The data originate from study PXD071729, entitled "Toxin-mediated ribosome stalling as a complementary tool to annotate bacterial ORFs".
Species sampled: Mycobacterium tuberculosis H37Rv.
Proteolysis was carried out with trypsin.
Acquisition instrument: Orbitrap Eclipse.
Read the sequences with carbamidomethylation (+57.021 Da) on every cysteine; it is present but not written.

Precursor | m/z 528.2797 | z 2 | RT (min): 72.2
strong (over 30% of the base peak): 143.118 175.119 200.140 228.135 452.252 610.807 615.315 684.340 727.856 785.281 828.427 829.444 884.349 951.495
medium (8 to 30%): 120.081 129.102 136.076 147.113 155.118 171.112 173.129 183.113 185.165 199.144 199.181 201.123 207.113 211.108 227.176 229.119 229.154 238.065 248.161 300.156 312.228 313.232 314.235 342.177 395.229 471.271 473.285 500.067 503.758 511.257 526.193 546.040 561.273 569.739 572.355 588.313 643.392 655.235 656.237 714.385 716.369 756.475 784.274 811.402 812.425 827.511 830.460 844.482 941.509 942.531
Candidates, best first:
1) NLNVYGFTK [0.99]
Modified residues: none | Monoisotopic mass: 1054.5447 Da | Backbone bonds with an ion: 8 of 8 | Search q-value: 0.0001 | Protein: Serine/threonine-protein kinase PknB (pknB, P9WI81) | Location: 511-519 | Taxon: Mycobacterium tuberculosis | Measured neutral mass: 1054.545 Da
Peak identities:
imm. F	120.08
y1-H2O	129.10
imm. Y	136.08
y1	147.11
a2	200.14
b2-NH3	211.11
b2	228.14
y2	248.16
b3	342.18
y3	395.23
y4	452.25
y5	615.32
y6	714.39
y7-NH3	811.40
y7	828.43
y8	941.51
Likely co-fragmented peptide: IDALAVGLQR, 2+, precursor 528.31. Ions: y1 175.12, b2 229.12, b3 300.16, y4 473.29, y5 572.36, y6 643.39, y7 756.48, y8 827.51